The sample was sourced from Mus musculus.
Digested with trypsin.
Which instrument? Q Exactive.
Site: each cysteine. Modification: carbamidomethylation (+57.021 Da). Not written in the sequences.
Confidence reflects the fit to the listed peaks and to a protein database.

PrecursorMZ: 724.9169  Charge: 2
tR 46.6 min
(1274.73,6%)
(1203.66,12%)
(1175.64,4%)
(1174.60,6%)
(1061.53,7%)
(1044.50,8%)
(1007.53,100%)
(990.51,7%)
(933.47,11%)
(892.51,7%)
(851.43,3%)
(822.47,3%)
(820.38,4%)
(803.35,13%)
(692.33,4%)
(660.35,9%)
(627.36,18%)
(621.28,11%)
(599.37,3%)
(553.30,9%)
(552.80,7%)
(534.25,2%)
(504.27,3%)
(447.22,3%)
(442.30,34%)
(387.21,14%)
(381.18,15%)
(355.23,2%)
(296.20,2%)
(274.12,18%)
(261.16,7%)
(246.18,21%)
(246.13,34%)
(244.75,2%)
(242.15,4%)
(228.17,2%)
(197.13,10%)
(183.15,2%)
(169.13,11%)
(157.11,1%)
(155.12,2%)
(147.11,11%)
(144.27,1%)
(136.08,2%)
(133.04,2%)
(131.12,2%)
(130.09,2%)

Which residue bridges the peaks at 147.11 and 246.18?
The gap is 99.07, which matches valine (V), residue mass 99.07.

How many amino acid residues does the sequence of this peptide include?
Length: 13 residues.

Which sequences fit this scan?
RPPLYPPADPVVK
Assignment confidence: almost certain, 99%

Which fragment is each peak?
mz,ion
130.09,y1-NH3+
136.08,immonium Y
147.11,y1+
169.13,int(PV-CO)
197.13,int(PV)
228.17,y2-H2O+
246.18,y2+
296.20,int(PVV)
381.18,int(PPAD)
442.30,y4+
504.27,b9++
552.80,b10++
553.30,b10++ 13C
599.37,a5+
627.36,b5+
822.47,y8+
892.51,b8+
990.51,b9-NH3+
1007.53,b9+
1203.66,b11+

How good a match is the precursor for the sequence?
Computed m/z 724.9166, giving +0.4 ppm error.

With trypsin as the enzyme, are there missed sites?
No.

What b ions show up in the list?
b5, b8, b9, b10 and b11.